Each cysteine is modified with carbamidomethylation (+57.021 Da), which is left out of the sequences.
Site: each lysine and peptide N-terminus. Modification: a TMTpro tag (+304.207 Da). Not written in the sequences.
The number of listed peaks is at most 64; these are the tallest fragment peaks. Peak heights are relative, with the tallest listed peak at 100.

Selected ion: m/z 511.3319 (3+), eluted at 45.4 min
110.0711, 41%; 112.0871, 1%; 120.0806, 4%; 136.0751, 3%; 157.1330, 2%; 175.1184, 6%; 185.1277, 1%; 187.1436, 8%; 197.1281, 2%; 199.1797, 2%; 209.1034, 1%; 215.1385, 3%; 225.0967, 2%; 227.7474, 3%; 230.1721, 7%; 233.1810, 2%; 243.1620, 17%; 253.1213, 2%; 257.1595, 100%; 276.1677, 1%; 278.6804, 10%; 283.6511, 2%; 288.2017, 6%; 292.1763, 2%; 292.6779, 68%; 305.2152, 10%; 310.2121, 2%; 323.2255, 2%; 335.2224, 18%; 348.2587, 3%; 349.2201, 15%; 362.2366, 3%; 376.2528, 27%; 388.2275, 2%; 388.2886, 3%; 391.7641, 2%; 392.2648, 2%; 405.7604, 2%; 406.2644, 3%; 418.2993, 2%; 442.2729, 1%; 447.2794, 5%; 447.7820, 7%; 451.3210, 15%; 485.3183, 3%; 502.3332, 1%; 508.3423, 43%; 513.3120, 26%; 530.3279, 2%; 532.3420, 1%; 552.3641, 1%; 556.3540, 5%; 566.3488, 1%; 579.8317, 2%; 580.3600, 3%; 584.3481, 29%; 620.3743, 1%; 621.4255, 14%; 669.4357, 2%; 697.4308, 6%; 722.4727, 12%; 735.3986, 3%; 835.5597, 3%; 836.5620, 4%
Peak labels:
ion	m/z
y1 +K	451.32
y2 +G	508.34
y3 +L	621.43
y4 +T	722.47
y5 +I	835.56
b1 +A	376.25
b2 +H	513.31
b2²⁺	257.16
b3 +A	584.35
b3²⁺	292.68
b4 +I	697.43
b4²⁺	349.22
b5²⁺ +I	405.76
b6-H2O²⁺	447.28
a1	348.26
a2	485.32
a3	556.35
a4	669.44
internal AI-CO	157.13
internal AI	185.13
internal IT-CO	187.14
internal IT-H2O	197.13
internal HA	209.10
internal IT	215.14
imm(H)	110.07
tag ion	305.22
Call: AHAIITLGK (99%)
Modified residues: only the fixed ones
Formula: C58[13C]14H124N14[15N]4O17
Calculated mass: 1530.9743 Da
Matched intensity: 76%
Cleavages seen: 8 of 8
Neutral mass: 1530.974 Da
Residues the ladder does not order: none

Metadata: The sample was prepared from Homo sapiens. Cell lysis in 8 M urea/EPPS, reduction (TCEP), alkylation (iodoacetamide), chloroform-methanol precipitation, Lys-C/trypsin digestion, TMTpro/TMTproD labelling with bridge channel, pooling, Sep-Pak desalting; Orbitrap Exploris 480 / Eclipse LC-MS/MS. Experimental condition: material: cells. Digestion: trypsin. Fragmentation type: HCD.